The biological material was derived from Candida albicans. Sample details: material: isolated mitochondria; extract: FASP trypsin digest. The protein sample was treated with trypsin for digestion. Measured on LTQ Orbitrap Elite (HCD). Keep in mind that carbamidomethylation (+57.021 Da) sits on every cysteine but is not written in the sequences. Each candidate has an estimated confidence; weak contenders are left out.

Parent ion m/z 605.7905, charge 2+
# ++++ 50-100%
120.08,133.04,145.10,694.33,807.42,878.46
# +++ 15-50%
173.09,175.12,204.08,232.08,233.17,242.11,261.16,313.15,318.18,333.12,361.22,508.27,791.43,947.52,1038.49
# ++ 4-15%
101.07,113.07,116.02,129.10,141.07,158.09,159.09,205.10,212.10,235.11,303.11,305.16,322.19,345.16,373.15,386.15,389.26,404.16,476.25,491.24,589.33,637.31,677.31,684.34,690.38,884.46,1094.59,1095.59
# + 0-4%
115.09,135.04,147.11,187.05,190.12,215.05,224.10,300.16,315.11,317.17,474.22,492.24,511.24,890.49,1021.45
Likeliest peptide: TACAIGEWFR, probability 99%
Intensity explained: 68%
Taxon: Candida albicans
Termini: one end was not made by the enzyme
Peak assignments: 175.12 = y1, 322.19 = y2, 508.27 = y3, 637.31 = y4, 694.33 = y5, 807.42 = y6, 878.46 = y7, 1038.49 = y8, 173.09 = b2, 333.12 = b3, 404.16 = b4, 158.09 = y1-NH3, 305.16 = y2-NH3, 491.24 = y3-NH3, 677.31 = y5-NH3, 1021.45 = y8-NH3, 511.24 = y8-NH3^2, 315.11 = b3-H2O, 386.15 = b4-H2O, 145.10 = a2, 204.08 = internal-AC-CO, 232.08 = internal-AC, 300.16 = internal-IGE, 303.11 = internal-ACA, 345.16 = internal-CAI, 373.15 = internal-GEW, 120.08 = immonium F, 133.04 = immonium C(cam), 159.09 = immonium W